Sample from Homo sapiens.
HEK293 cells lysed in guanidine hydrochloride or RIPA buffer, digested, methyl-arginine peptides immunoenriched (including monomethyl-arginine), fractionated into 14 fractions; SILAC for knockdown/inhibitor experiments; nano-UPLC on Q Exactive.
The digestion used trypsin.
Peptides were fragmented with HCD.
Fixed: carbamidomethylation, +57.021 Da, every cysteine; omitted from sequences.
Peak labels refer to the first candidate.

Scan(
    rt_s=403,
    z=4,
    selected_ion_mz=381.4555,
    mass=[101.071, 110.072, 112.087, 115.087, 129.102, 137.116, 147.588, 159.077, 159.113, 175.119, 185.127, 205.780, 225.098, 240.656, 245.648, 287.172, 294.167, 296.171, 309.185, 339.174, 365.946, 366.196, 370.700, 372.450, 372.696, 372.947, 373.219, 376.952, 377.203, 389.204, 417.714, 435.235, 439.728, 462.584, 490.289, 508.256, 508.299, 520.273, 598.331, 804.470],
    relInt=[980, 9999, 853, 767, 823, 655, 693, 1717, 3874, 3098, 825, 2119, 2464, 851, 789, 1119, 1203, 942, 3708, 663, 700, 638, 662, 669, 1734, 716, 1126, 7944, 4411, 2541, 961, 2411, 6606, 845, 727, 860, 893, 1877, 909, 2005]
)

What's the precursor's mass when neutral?
It comes to 1521.793 Da, via (m/z − 1.00728) × 4.

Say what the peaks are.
{"H immonium": 110.072, "R-NH3 immonium": 112.087, "b2 2+": 147.588, "internal TG": 159.077, "y1": 175.119, "b4-H2O 2+": 245.648, "b2": 294.167, "y4 2+": 296.171, "y8 3+": 339.174, "prec-H2O 4+": 376.952, "prec-H2O 4+ iso1": 377.203, "y6 2+": 389.204, "y3": 435.235, "y7 2+": 439.728, "y11 3+": 462.584, "b4-H2O": 490.289, "y8 2+": 508.256, "b4": 508.299}

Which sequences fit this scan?
HRLTHTGERPYR
Estimated probability: 99%

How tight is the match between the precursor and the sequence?
Calc. m/z 381.4551, error +1.1 ppm.